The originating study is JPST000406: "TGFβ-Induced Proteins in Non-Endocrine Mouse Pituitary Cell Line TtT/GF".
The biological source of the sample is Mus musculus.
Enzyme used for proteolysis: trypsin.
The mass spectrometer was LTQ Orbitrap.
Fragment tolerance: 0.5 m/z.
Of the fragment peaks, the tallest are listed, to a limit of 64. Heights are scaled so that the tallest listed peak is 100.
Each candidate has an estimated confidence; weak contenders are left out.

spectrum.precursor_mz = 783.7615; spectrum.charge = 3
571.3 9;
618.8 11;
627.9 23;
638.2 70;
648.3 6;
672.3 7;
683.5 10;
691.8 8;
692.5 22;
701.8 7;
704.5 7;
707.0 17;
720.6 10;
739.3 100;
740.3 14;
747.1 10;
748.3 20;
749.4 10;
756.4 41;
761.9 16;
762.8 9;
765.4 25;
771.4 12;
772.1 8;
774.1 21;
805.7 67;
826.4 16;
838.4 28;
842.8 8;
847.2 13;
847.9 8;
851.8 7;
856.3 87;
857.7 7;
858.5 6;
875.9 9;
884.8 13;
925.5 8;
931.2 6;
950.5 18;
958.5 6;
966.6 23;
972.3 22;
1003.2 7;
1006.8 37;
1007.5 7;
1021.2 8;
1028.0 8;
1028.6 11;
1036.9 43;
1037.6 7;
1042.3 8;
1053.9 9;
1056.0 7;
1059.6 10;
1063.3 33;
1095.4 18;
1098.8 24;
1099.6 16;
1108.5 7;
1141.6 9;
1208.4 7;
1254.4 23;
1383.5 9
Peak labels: [(571.3, "b9^2+"), (618.8, "b10-H2O^2+"), (627.9, "b10^2+"), (638.2, "y6"), (692.5, "b11^2+"), (739.3, "y7"), (740.3, "y7 iso1"), (756.4, "b12^2+"), (805.7, "b13^2+"), (826.4, "b6"), (838.4, "y8"), (856.3, "b14^2+"), (875.9, "b15-H2O^2+"), (884.8, "b15^2+"), (950.5, "b16^2+"), (966.6, "y9"), (972.3, "y17^2+"), (1006.8, "b17^2+"), (1028.0, "y18-H2O^2+"), (1036.9, "y18^2+"), (1063.3, "b18^2+"), (1095.4, "y10"), (1098.8, "b19^2+"), (1141.6, "b9"), (1208.4, "y11"), (1254.4, "b10"), (1383.5, "b11")]
Putative peptide: YLEEER[Label:13C(6)]PFAIEQVTGMLLAK[Label:13C(6)], 99%
PTMs: a heavy SILAC label on R6 and a heavy SILAC label on K20
Molecular formula: C94[13C]12H169N25O32S
Calculated mass: 2348.2489 Da
Error: +5.9 ppm
Backbone bonds with an ion: 14 of 19
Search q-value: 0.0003
Protein's organism: Mus musculus
Precursor neutral mass: 2348.263 Da
Residues whose order the peaks leave open: Y1-L2, E4-R6, P7-A9